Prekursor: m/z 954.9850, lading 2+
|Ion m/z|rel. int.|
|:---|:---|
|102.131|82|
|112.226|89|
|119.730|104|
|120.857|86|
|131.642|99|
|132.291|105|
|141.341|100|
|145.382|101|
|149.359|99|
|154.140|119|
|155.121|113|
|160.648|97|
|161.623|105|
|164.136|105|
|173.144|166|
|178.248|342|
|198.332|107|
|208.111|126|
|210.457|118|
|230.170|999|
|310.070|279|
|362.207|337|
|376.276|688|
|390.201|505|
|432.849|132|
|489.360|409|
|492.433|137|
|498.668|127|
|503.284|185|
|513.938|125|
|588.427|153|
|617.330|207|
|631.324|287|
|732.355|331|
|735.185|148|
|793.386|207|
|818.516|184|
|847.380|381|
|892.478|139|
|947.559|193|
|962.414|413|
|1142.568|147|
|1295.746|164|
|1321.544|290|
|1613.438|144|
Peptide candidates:
- [+229.1629]-C[+57.0215]LNDDDETEVLK[+229.1629] | 0.99
PTMs: a TMT 6/10/11-plex tag on the N-terminus, carbamidomethylation on C1 and a TMT 6/10/11-plex tag on K12 | Theoretical neutral mass: 1907.9552 Da | Share of listed intensity explained: 55% | Cleavages seen: 10 of 11 | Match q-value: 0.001 | Observed mass: 1907.955 Da
Assigned peaks: 230.170 -> whole tag | 362.207 -> a1 | 376.276 -> y1 | 390.201 -> b1 | 489.360 -> y2 | 503.284 -> b2 | 588.427 -> y3 | 617.330 -> b3 | 732.355 -> b4 | 818.516 -> y5 | 847.380 -> b5 | 947.559 -> y6 | 962.414 -> b6 | 1321.544 -> b9

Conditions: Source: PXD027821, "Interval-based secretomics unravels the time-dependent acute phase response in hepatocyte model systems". Biological source: Homo sapiens. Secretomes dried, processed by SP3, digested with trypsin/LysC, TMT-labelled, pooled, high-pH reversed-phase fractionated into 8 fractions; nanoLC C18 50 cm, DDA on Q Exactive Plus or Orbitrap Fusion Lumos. The sample: material: secretome (cell culture supernatant). The protein sample was treated with trypsin for digestion.